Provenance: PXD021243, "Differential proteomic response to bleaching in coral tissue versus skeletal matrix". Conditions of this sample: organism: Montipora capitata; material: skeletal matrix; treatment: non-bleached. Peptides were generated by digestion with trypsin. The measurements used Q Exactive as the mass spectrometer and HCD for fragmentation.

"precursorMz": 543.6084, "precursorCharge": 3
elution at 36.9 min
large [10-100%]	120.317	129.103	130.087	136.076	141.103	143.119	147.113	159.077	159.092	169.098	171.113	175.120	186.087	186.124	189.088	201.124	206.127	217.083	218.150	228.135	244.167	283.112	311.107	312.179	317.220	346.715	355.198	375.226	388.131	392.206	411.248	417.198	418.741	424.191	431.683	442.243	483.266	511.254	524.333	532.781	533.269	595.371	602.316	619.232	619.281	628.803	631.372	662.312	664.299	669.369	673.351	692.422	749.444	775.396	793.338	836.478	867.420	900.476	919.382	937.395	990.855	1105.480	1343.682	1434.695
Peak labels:
mz,ion
175.120,y1 +R
312.179,y2 +H
411.248,y3 +V
206.127,y3++
524.333,y4 +I
595.371,y5 +A
692.422,y6 +P
346.715,y6++
749.444,y7 +G
375.226,y7++
836.478,y8 +S
418.741,y8++
483.266,y9++ +E
664.299,b5
793.338,b6 +E
937.395,b8 +SG
1105.480,b10 +PA
431.683,b7-H2O++
919.382,b8-H2O
141.103,int. PA-CO
169.098,int. PA
189.088,int. ES-CO
217.083,int. ES
136.076,imm Y
Call: KQEYDESGPAIVHR - 99%
Mods: none
Chemical formula: C70H109N21O24
Explained intensity: 48%
Bonds covered: 9 of 13
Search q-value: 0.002
Measured neutral mass: 1627.803 Da
Order not shown by the fragments: K1-D5